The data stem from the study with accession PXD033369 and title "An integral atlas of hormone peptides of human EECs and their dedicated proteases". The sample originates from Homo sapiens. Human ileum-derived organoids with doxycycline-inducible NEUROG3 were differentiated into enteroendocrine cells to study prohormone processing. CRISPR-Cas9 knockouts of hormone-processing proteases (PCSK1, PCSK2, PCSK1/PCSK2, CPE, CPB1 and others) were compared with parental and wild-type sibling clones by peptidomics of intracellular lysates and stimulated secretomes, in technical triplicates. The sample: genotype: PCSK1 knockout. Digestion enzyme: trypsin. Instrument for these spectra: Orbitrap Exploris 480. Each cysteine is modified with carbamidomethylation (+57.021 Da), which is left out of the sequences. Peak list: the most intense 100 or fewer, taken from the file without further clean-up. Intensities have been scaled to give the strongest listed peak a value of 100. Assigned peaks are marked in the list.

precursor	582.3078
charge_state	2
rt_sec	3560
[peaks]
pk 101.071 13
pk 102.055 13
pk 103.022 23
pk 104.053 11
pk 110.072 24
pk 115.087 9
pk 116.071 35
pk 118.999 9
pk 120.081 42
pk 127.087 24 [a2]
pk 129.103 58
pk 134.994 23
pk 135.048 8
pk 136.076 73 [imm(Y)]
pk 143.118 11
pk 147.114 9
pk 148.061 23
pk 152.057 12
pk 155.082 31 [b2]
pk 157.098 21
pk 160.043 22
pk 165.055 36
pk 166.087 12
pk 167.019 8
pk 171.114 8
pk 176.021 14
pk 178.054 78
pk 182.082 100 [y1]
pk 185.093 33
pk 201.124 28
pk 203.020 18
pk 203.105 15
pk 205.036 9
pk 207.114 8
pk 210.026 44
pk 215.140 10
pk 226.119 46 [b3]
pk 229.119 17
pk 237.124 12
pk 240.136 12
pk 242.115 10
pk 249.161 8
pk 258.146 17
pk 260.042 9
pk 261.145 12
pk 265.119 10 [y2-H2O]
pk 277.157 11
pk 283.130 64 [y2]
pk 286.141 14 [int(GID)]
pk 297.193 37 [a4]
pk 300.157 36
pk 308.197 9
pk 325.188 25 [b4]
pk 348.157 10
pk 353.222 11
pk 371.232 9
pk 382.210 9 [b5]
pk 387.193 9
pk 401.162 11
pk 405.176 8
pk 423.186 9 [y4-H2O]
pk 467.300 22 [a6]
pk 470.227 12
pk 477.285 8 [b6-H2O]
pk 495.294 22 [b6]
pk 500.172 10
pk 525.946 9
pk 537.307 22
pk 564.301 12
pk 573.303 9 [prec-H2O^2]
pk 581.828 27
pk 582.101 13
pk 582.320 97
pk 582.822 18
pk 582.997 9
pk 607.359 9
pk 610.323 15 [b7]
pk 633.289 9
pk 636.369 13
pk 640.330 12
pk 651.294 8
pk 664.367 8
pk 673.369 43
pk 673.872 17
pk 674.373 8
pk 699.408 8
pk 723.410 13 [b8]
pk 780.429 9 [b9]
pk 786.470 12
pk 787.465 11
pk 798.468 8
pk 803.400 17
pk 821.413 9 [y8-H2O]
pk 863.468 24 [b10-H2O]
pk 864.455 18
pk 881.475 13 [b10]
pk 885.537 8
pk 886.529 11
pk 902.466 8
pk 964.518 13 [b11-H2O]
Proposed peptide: GPAVGIDLGTTY
Certainty: 0.99
Modifications: none | Precursor mass error: +12.1 ppm | Backbone bonds with an ion: 10 of 11 | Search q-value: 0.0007 | Measured neutral mass: 1162.601 Da | Order not fixed by the main ion series: G1-P2